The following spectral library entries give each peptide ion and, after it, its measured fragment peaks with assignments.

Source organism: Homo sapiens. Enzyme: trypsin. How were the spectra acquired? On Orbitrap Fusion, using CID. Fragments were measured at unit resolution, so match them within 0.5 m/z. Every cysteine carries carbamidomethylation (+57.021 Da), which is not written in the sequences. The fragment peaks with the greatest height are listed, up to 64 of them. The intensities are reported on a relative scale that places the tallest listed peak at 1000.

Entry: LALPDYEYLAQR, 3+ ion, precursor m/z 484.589
136.05  399 (imm(Y)),
175.17  81 (y1),
185.13  195 (b2),
234.30  62,
244.29  118 (y4++),
249.31  151,
253.06  94,
298.15  154 (b3),
303.25  165 (y2),
325.92  60 (y5++),
327.13  68,
340.11  83,
374.22  1000 (y3),
375.30  344 (y3 13C),
376.11  199,
379.19  63,
382.26  71,
408.19  79,
421.73  61,
432.05  65,
445.01  70,
462.17  78,
466.30  85,
471.78  79 (y7++),
487.29  817 (y4),
488.32  293 (y4 13C),
505.28  375,
506.20  192,
510.32  154 (b5),
511.24  117,
514.74  59,
561.37  141,
578.14  439 (y9++),
578.88  115,
618.25  115,
622.41  92,
634.53  224 (y10++),
645.37  158,
650.42  912 (y5),
651.45  398 (y5 13C),
652.36  95,
668.25  60,
673.44  239 (b6),
674.39  87 (b6 13C),
689.39  115,
690.35  101,
740.33  69,
769.46  72,
779.43  218 (y6),
780.47  94 (y6 13C),
781.47  90,
782.36  130,
802.36  335 (b7),
803.46  225 (b7 13C),
804.47  74,
852.34  87,
879.02  87,
938.60  57,
942.45  75 (y7),
947.48  57 (b8-H2O),
948.41  57,
965.53  102 (b8),
966.54  178,
1154.55  84 (y9)
How sure: 0.99

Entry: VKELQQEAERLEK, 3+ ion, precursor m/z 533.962
129.14  132 (y1-H2O),
149.14  50,
221.09  142,
222.13  46,
225.05  97,
239.07  62,
295.20  39,
298.95  48,
339.05  53,
355.04  50,
357.07  44 (b3),
369.06  107,
370.14  70,
402.77  82,
405.97  56,
418.99  57,
436.87  143,
440.87  60,
453.80  70,
454.85  76,
456.95  41,
458.88  54,
471.03  43,
471.93  70,
472.92  103,
480.72  40,
495.54  51,
497.73  58,
498.82  184,
499.91  49,
501.41  400 (y12+++ or y8++),
515.83  49,
516.87  96,
528.36  91,
537.99  54,
538.77  56,
566.16  71,
574.24  77,
588.02  38,
622.56  136 (y10++),
623.35  45,
671.08  60,
674.20  51,
678.17  159 (y11-H2O++ or y11-NH3++),
678.96  70,
687.17  1000 (y11++),
687.94  274,
711.71  72,
727.67  170 (b12++),
728.33  81 (y6-NH3),
729.10  55,
736.91  98,
745.32  66 (y6),
751.11  279 (y12++),
751.96  141,
756.51  58,
770.96  39,
818.12  49,
863.80  45,
967.90  46,
984.36  42,
1002.65  49 (y8),
1028.46  52,
1057.62  50
How sure: 0.99

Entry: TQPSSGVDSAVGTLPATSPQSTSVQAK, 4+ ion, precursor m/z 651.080
230.15  441 (b2),
339.21  108,
358.21  89,
421.48  154,
430.42  143,
456.86  326,
464.54  131,
465.87  217,
473.50  1000 (y9++),
474.44  186,
515.45  161,
516.68  150,
527.43  106,
532.34  145 (y5),
543.46  200,
585.59  198,
594.63  91 (b13++),
633.51  348 (y6),
634.42  126 (y6 13C),
642.66  691,
643.43  236,
653.49  96,
657.36  119 (b7),
683.44  91,
701.39  147,
708.13  269 (y14++),
709.18  131,
720.44  402 (y7),
721.40  209 (y7 13C),
772.38  100 (b8),
786.84  112 (y16++),
787.66  114,
800.40  161,
801.54  101,
836.71  137 (y17++),
837.60  91,
841.36  143 (b9-H2O),
848.46  126 (y8),
857.33  94,
859.38  117 (b9),
912.41  160 (b10-H2O),
913.41  104,
917.50  373,
918.52  118,
930.44  443 (b10),
931.42  210 (b10 13C),
932.39  88,
940.43  168,
945.54  720 (y9),
946.52  431 (y9 13C),
947.50  167,
1030.49  91,
1032.54  232 (y10),
1033.51  129 (y10 13C),
1053.51  192,
1054.53  166,
1071.55  91,
1133.59  208 (y11),
1134.54  134 (y11 13C),
1169.56  148 (b13-H2O),
1170.55  104 (b13-H2O 13C),
1301.68  328 (y13),
1302.65  234 (y13 13C),
1303.65  119
How sure: 0.99

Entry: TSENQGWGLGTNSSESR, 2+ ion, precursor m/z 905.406
262.19  51 (y2),
414.24  55 (b4-H2O),
432.23  71 (b4),
459.24  73,
542.34  72 (b5-H2O),
543.27  61,
560.35  62 (b5),
565.30  161 (y5),
582.28  55,
600.34  69 (b6-NH3),
601.39  75,
661.28  62 (y6-H2O),
672.32  68,
679.34  174 (y6),
680.47  64 (y6 13C),
710.04  89,
747.06  204 (y14++),
758.39  61,
761.64  68,
780.34  172 (y7),
781.35  68 (y7 13C),
785.49  87 (b7-H2O),
786.38  127 (b7-NH3),
787.32  59 (b7-NH3 13C),
788.33  74,
803.36  169 (b7),
804.35  58 (b7 13C),
806.76  52,
807.65  248,
808.60  56,
811.22  60,
819.39  75 (y8-H2O),
820.32  85 (y8-NH3),
831.98  56,
837.45  641 (y8),
838.41  361 (y8 13C),
839.36  89,
843.41  61 (b8-NH3),
854.94  59 (y16++),
856.21  105,
857.09  187,
860.43  53 (b8),
867.54  81,
871.39  60,
872.50  70,
887.67  114,
888.88  117,
896.75  527 (p-H2O++),
897.60  460,
939.49  60,
950.49  230 (y9),
951.51  100 (y9 13C),
955.44  53 (b9-H2O),
956.51  65 (b9-NH3),
973.44  112 (b9),
974.43  70 (b9 13C),
1007.47  1000 (y10),
1008.49  377 (y10 13C),
1009.71  56,
1193.62  345 (y11),
1194.58  121 (y11 13C),
1250.61  400 (y12),
1251.58  288 (y12 13C),
1252.59  68
How sure: 0.99

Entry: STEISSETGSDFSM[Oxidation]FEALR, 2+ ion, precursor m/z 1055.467
213.99  68,
318.14  164 (b3),
345.20  67,
358.20  76,
431.21  137 (b4),
518.20  75 (b5),
602.96  120,
698.23  65,
699.24  71,
719.19  66,
721.59  74,
743.49  79,
777.94  103,
783.98  64,
789.19  66,
793.13  96,
798.51  130,
799.52  102,
805.71  64,
806.53  83,
811.83  1000,
817.49  67 (b8-H2O),
818.24  62,
819.69  71,
820.41  142,
821.60  96,
825.33  63,
831.61  73,
833.02  85,
839.18  72,
840.66  66,
842.09  123,
858.95  79,
860.68  199,
869.44  121 (y7),
870.46  124,
878.47  113,
879.30  119,
892.66  76,
895.52  90,
896.37  86,
897.78  89,
908.33  106,
909.65  69,
957.72  87,
958.87  180,
1016.74  130,
1018.28  84,
1024.59  84,
1037.82  73,
1045.17  62,
1046.80  160 (p-H2O++),
1047.90  76,
1117.59  71,
1118.51  89,
1131.27  95,
1175.00  62,
1224.65  71,
1275.66  226 (y11),
1276.58  158 (y11 13C),
1277.64  142,
1312.49  67,
1376.59  83 (y12),
1377.57  143
How sure: 0.99